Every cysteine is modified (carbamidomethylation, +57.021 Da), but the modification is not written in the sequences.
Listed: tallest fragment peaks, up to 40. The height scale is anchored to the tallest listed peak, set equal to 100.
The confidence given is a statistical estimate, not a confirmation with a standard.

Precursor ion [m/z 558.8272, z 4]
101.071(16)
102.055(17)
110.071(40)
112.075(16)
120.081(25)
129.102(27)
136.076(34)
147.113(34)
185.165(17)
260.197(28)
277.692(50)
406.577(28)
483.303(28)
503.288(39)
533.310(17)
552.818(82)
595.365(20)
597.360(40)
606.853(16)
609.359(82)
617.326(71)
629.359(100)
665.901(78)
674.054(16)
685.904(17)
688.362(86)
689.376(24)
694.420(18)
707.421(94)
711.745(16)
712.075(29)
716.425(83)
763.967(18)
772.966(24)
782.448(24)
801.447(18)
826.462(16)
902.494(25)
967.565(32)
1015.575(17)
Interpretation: VLRNVSGQIHLITLANNELK
Confidence: 99%
Chemical formula: C98H170N30O29
Matched intensity: 70%
Cleavages seen: 13 of 19
Source protein: Leucine-rich repeat-containing protein 20 (LRRC20, Q8TCA0)
Neutral mass: 2231.280 Da
Order taken from the database: R3-N4, V5-S6, G7-I9, N16-E18
Peak labels:
- 101.071: imm(Q)
- 102.055: imm(E)
- 110.071: imm(H)
- 129.102: y1-H2O
- 147.113: y1
- 185.165: a2
- 260.197: y2
- 406.577: b11+++
- 483.303: b4
- 552.818: b10++
- 609.359: b11++
- 617.326: y5
- 665.901: b12++
- 674.054: y18+++
- 688.362: y6
- 707.421: b13-H2O++
- 711.745: y19+++
- 712.075: y19+++ isotope
- 716.425: b13++
- 763.967: b14-H2O++
- 772.966: b14++
- 782.448: y14++
- 801.447: y7
- 902.494: y8
- 967.565: b9
- 1015.575: y9

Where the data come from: The sample under study is from Homo sapiens. Cleaved with trypsin. Fragmentation mode: HCD.